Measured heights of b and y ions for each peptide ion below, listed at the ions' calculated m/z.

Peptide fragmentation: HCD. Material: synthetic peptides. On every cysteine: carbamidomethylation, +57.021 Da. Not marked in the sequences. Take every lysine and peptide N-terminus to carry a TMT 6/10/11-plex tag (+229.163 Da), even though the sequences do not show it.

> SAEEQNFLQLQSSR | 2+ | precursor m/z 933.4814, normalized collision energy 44
175.119 = 60 <y1>
262.151 = 21 <y2>
317.202 = 88 <b1>
349.183 = 25 <y3>
388.239 = 66 <b2>
477.242 = 21 <y4>
517.282 = 100 <b3>
590.326 = 23 <y5>
646.325 = 70 <b4>
718.384 = 16 <y6>
774.383 = 66 <b5>
775.384 = 13 <y13^2+>
831.468 = 17 <y7>
888.426 = 95 <b6>
978.537 = 9 <y8>
1035.495 = 34 <b7>
1092.580 = 10 <y9>
1148.578 = 15 <b8>
1220.638 = 11 <y10>
1276.637 = 6 <b9>
1349.681 = 11 <y11>
1478.723 = 3 <y12>
1549.760 = 7 <y13>

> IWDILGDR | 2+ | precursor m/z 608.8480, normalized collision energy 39
175.119 = 93 <y1>
290.146 = 2 <y2>
343.254 = 39 <b1>
347.167 = 6 <y3>
460.251 = 8 <y4>
529.334 = 10 <b2>
573.336 = 81 <y5>
644.361 = 100 <b3>
688.362 = 9 <y6>
757.445 = 34 <b4>
870.529 = 12 <b5>
874.442 = 34 <y7>
927.550 = 4 <b6>
1042.577 = 21 <b7>

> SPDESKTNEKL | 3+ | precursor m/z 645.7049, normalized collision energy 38
317.202 = 100 <b1>
489.360 = 27 <y2>
529.282 = 67 <b3>
551.811 = 13 <b6^2+>
595.879 = 7 <y6^2+>
602.335 = 27 <b7^2+>
618.402 = 13 <y3>
639.395 = 47 <y7^2+>
658.325 = 13 <b4>
659.356 = 13 <b8^2+>
703.916 = 67 <y8^2+>
723.877 = 20 <b9^2+>
732.445 = 13 <y4>
809.956 = 87 <y10^2+>
833.493 = 20 <y5>

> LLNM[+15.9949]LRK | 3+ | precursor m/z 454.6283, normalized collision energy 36
266.692 = 3 <y2^2+>
323.234 = 18 <y3^2+>
343.254 = 31 <b1>
376.276 = 52 <y1>
456.338 = 33 <b2>
493.805 = 2 <b6^2+>
510.315 = 3 <y6^2+>
570.381 = 100 <b3>
717.417 = 4 <b4>
830.501 = 1 <b5>

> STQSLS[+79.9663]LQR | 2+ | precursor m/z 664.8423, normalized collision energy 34
175.119 = 100 <y1>
303.178 = 14 <y2>
317.202 = 27 <b1>
416.262 = 22 <y3>
418.250 = 11 <b2>
546.308 = 21 <b3>
633.341 = 42 <b4>
746.425 = 14 <b5>